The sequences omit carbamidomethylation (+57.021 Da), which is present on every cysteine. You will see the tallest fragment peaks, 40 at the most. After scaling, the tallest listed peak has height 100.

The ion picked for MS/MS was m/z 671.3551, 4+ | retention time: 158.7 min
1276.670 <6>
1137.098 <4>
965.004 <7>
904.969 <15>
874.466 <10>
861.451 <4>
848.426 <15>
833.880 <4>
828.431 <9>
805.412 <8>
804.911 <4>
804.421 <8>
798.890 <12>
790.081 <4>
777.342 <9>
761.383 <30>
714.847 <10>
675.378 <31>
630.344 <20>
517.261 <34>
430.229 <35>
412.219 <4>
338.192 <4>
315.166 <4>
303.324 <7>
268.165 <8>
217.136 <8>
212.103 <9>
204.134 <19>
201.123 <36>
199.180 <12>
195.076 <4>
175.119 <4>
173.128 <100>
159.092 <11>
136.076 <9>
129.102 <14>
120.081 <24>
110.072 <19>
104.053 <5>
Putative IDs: {"TVNPTSGVVDWIHPAVLIMLSPEGK + a sodium ion in place of a proton (+21.982 Da) (site open)": "90%"}
Fragment ions:
1276.670 <6> (?)
1137.098 <4> (?)
965.004 <7> (?)
904.969 <15> (b17 2+)
874.466 <10> (y8)
861.451 <4> (?)
848.426 <15> (b16 2+)
833.880 <4> (?)
828.431 <9> (?)
805.412 <8> (?)
804.911 <4> (?)
804.421 <8> (?)
798.890 <12> (b15 2+)
790.081 <4> (y22 3+)
777.342 <9> (?)
761.383 <30> (y7)
714.847 <10> (b13 2+)
675.378 <31> (?)
630.344 <20> (y6)
517.261 <34> (y5)
430.229 <35> (y4)
412.219 <4> (b4)
338.192 <4> (?)
315.166 <4> (b3)
303.324 <7> (?)
268.165 <8> (internal PAV)
217.136 <8> (?)
212.103 <9> (internal NP)
204.134 <19> (y2)
201.123 <36> (b2)
199.180 <12> (?)
195.076 <4> (?)
175.119 <4> (?)
173.128 <100> (a2)
159.092 <11> (Imm-W)
136.076 <9> (?)
129.102 <14> (y1-H2O)
120.081 <24> (?)
110.072 <19> (Imm-H)
104.053 <5> (Imm-M)

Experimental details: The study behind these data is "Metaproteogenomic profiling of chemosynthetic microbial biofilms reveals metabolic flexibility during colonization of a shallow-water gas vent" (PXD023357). Sample conditions: organism: microbial mat metagenome (Epsilon- and Gammaproteobacteria); material: filamentous microbial biofilm; setting: shallow-water marine gas vent, about 3 m depth; extract: total protein, Laemmli buffer and urea, in-gel trypsin digest; method: label-free nanoLC-MS/MS, C18, Q Exactive HF, data-dependent acquisition. Proteolysis was carried out with trypsin.